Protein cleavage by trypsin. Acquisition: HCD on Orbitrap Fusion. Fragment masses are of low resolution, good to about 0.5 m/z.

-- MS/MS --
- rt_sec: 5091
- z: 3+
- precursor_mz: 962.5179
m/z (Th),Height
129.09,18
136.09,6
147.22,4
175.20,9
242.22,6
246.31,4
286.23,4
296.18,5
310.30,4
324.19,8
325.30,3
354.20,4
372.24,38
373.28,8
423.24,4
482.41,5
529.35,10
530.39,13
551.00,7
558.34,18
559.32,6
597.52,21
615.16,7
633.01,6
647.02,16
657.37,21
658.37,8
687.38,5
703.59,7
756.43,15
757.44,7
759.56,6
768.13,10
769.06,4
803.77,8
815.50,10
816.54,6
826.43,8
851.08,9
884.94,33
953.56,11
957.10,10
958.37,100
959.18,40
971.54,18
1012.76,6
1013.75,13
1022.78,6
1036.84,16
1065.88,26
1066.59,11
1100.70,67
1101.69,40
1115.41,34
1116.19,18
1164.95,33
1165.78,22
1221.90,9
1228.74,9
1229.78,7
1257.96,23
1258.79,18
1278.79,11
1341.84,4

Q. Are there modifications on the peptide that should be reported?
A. No, none.

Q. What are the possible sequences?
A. YAHWVVSQPPDTYLKPLMTELLKR
Match confidence: 0.99
Alternatives: -

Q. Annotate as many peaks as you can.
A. 175.20 is y1 | 529.35 is y4 | 759.56 is y6 | 1100.70 is y9 | 551.00 is y9 2+ | 1228.74 is y10 | 615.16 is y10 2+ | 1341.84 is y11 | 803.77 is y13 2+ | 958.37 is y16 2+ | 1065.88 is y18 2+ | 1115.41 is y19 2+ | 1164.95 is y20 2+ | 1257.96 is y21 2+ | 372.24 is b3 | 558.34 is b4 | 657.37 is b5 | 756.43 is b6 | 971.54 is b8 | 286.23 is y2-NH3 | 354.20 is b3-H2O | 826.43 is b7-NH3 | 953.56 is b8-H2O | 815.50 is a7 | 373.28 is b3 iso1 | 559.32 is b4 iso1 | 658.37 is b5 iso1 | 757.44 is b6 iso1 | 1101.69 is y9 iso1 | 1229.78 is y10 iso1

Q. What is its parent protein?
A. Transportin-1 (TNPO1, Q92973), residues 473 to 496.

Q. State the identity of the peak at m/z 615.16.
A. The peak at m/z 615.16 belongs to y10 2+, i.e. the last 10 residues (KPLMTELLKR), charge 2+.